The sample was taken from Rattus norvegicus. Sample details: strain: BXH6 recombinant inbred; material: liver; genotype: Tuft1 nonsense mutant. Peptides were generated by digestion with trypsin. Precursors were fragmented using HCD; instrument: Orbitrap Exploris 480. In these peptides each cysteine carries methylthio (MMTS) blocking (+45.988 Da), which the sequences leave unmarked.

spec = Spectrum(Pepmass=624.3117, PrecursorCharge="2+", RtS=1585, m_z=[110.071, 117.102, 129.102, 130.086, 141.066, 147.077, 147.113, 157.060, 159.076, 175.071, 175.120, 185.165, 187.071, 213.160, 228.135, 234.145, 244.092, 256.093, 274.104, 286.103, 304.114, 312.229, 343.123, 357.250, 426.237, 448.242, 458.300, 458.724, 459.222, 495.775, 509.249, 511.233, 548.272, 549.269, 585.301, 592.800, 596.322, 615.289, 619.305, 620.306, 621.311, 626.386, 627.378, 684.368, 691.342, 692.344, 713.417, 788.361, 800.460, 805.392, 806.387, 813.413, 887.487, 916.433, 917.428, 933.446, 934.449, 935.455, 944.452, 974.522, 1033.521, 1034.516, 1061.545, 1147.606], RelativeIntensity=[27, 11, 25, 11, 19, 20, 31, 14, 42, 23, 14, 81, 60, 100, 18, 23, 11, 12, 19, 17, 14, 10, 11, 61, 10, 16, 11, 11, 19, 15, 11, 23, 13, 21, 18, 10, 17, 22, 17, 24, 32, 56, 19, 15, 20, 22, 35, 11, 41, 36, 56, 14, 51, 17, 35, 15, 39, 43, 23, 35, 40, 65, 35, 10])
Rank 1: GESSSSSPATPIK [99%]
Modifications: none | Molecular formula: C51H86N14O22 | Share of listed intensity explained: 33% | Cleavages seen: 9 of 12 | Order not fixed by the main ion series: G1-E2, P8-A9, P11-I12
Annotation: 357.25 is y3, 187.07 is b2, 626.39 is y6, 887.49 is y9, 159.08 is a2, 800.46 is y8, 713.42 is y7, 1061.55 is y11, 974.52 is y10, 147.11 is y1, 129.10 is y1-H2O, 274.10 is b3, 286.10 is internal-ESS-H2O, 304.11 is internal-ESS, 256.09 is b3-H2O, 343.12 is b4-H2O, 130.09 is y1-NH3, 458.30 is y4